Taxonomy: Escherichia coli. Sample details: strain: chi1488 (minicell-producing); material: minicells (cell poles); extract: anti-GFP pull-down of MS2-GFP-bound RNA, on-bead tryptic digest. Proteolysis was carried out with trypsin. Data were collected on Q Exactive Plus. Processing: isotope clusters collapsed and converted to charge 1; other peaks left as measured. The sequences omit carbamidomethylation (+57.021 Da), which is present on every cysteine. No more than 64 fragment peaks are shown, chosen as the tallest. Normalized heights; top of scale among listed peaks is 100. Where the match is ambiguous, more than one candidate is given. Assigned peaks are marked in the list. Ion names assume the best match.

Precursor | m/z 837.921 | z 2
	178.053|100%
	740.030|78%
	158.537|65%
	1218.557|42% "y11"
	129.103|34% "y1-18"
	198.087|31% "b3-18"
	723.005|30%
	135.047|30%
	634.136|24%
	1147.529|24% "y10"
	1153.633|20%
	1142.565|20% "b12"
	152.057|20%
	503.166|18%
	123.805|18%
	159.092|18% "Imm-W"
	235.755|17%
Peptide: GSALKALEGDAEWEAK - 0.60 or other - 0.40
Measured neutral mass: 1673.827 Da